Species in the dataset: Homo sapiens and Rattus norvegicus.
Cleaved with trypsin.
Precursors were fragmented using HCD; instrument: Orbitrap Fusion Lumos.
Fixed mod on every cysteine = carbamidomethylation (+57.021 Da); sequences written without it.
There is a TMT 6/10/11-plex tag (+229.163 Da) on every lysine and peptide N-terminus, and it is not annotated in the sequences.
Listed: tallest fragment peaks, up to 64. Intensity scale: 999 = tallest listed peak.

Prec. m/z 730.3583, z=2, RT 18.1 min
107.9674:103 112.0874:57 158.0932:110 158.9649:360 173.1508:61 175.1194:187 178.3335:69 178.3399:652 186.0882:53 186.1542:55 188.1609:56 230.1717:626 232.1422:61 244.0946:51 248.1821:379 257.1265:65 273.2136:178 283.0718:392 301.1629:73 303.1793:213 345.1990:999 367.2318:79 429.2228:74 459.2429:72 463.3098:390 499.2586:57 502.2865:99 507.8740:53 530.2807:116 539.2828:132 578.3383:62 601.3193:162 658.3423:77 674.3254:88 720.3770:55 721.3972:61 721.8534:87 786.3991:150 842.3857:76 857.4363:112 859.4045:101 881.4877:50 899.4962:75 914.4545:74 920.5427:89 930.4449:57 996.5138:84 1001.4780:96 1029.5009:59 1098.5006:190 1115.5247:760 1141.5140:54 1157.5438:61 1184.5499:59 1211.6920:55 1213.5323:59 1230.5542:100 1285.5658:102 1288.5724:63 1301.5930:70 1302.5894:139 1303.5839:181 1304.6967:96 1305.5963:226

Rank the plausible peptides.
DNAAGQAGNEAGR
Match confidence: confident, 99%

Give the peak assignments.
112.0874 (immonium R-NH3); 158.0932 (y1-NH3); 175.1194 (y1); 186.0882 (int(NA)); 230.1717 (whole tag); 232.1422 (y2); 244.0946 (int(NE)); 257.1265 (int(NAA)); 303.1793 (y3); 345.1990 (b1); 459.2429 (b2); 502.2865 (a3); 530.2807 (b3); 601.3193 (b4); 658.3423 (b5); 674.3254 (y7); 721.8534 (precursor-NH3++); 786.3991 (b6); 842.3857 (y9-NH3); 857.4363 (b7); 859.4045 (y9); 914.4545 (b8); 930.4449 (y10); 1001.4780 (y11); 1098.5006 (y12-NH3); 1115.5247 (y12); 1157.5438 (b10)

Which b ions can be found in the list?
b1, b2, b3, b4, b5, b6, b7, b8 and b10.

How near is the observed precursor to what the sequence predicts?
The mass error is +0.4 ppm, as the calculated m/z is 730.3580.

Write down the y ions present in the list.
y1, y2, y3, y7, y9, y10, y11 and y12.

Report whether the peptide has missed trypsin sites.
No.